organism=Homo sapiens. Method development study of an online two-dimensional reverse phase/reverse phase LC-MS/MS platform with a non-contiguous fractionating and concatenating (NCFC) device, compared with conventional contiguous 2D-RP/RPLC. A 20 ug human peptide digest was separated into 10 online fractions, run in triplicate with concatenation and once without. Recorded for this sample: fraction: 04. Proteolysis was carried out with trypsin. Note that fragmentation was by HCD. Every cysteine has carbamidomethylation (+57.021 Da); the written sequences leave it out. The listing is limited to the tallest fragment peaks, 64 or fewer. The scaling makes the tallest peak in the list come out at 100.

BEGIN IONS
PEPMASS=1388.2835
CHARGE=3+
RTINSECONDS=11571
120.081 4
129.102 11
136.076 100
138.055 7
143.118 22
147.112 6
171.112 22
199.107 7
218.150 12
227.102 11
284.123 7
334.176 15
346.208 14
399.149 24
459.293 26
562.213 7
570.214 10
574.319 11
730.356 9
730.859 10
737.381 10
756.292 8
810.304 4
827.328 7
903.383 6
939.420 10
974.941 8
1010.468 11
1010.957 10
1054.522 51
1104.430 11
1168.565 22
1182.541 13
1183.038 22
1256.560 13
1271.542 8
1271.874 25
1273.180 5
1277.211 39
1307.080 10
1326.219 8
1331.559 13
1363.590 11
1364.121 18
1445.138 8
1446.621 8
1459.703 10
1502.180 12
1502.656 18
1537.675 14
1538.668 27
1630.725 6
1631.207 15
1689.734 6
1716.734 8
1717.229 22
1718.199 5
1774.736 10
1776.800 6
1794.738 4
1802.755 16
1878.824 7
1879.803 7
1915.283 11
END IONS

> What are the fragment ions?
147.112 (y1 +K), 218.150 (y2 +A), 346.208 (y3 +Q), 459.293 (y4 +I), 574.319 (y5 +D), 737.381 (y6 +Y), 1054.522 (y9 +PGY), 1168.565 (y10 +N), 1459.703 (y12 +YK), 730.356 (y12^2+), 1776.800 (y15 +SDD), 939.420 (y16^2+ +T), 974.941 (y17^2+ +A), 1010.468 (y18^2+ +A), 1182.541 (y22^2+), 1363.590 (y25^2+ +NTF), 1445.138 (y26^2+ +Y), 1502.180 (y27^2+ +N), 1537.675 (y28^2+ +A), 1630.725 (y29^2+ +W), 171.112 (b2 +AV), 334.176 (b3 +Y), 903.383 (b9), 129.102 (y1-18), 143.118 (a2), 199.107 (internal PE-28), 227.102 (internal PE), 284.123 (internal PEG), 399.149 (internal PEGD), 570.214 (internal PEGDGN), 120.081 (imm(F)), 136.076 (imm(Y)), 730.859 (y12^2+ isotope), 1183.038 (y22^2+ isotope)

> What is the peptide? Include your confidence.
AVYPEGDGNWANYNTFGSAEAATSDDYKNPGYYDIQAK, high, 99%

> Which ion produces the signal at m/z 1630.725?
Assignment for m/z 1630.725: y29^2+, i.e. the last 29 residues (WANYNTFGSAEAATSDDYKNPGYYDIQAK), charge 2+.

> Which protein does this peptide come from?
Intelectin-1 (ITLN1, Q8WWA0), residues 108 to 145.